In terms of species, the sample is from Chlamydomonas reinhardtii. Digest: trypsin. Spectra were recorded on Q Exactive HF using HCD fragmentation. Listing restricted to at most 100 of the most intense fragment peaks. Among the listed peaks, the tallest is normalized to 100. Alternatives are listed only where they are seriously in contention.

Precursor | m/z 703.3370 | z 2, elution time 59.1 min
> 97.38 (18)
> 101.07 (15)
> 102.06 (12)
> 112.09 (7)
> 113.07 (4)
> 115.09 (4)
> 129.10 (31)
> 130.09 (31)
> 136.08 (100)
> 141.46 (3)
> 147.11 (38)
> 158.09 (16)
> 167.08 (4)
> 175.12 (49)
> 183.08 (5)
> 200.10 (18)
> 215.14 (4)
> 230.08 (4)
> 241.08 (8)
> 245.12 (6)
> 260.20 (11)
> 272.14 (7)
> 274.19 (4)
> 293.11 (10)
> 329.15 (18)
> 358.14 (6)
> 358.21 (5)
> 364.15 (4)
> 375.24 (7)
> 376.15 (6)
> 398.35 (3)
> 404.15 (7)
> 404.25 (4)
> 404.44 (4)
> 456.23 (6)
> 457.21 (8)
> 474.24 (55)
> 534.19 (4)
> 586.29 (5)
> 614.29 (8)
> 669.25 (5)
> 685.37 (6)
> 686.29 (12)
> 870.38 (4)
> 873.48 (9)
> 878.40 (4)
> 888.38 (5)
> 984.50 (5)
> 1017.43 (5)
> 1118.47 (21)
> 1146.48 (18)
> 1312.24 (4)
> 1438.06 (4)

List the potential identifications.
[-17.0265]-QEYEAQREEIK - high

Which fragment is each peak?
Q immonium = 101.07; E immonium = 102.06; R-NH3 immonium = 112.09; y1-H2O = 129.10; y1-NH3 = 130.09; Y immonium = 136.08; y1 = 147.11; b2 = 241.08; y2 = 260.20; EAQ internal = 329.15; YEA internal = 364.15; a3 = 376.15; b3 = 404.15; b7-H2O = 870.38; y7 = 873.48; b7 = 888.38; y8-H2O = 984.50; b8 = 1017.43; a9 = 1118.47; b9 = 1146.48